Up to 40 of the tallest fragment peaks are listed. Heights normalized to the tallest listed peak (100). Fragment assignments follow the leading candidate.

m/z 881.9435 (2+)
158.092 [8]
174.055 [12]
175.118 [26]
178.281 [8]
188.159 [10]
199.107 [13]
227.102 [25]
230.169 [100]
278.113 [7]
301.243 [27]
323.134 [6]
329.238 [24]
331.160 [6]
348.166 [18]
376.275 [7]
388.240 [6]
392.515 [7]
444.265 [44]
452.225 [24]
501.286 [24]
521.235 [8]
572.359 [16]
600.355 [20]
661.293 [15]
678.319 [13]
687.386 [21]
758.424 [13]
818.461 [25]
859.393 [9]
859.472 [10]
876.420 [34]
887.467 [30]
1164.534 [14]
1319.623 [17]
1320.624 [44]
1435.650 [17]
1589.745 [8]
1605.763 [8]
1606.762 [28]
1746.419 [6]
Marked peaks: y1 = 175.118 | y3 = 452.225 | y5 = 678.319 | y7 = 876.420 | y12 = 1319.623 | b1 = 329.238 | b2 = 444.265 | b3 = 501.286 | b4 = 600.355 | b5 = 687.386 | b6 = 758.424 | b7 = 887.467 | y1-NH3 = 158.092 | y2-NH3 = 348.166 | y5-NH3 = 661.293 | y7-NH3 = 859.393 | a1 = 301.243 | a4 = 572.359 | a7 = 859.472 | PT internal = 199.107 | EP internal = 227.102 | SW(kyn) internal = 278.113 | whole tag = 230.169
Best match: (tmt)-VDGVSAEPTPESW(kyn)R
Assignment confidence: fairly high, 90%
Also possible: none
Molecular formula: C73[13C]4H120N19[15N]O27
Calculated monoisotopic mass: 1761.8736 Da
Error: -0.7 ppm
Share of listed intensity explained: 71%
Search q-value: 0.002
Source protein: Long-chain fatty acid transport protein 2 (Slc27a2, O35488)
Neutral mass: 1761.872 Da
Order taken from the database: P8-T9, P10-E11, S12-W13

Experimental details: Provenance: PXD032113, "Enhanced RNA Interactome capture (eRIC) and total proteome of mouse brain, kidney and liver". Species sampled: Mus musculus. Sample details: strain: C57BL/6J; genotype: wild type. Protease used: trypsin. The data come from Orbitrap Fusion Lumos.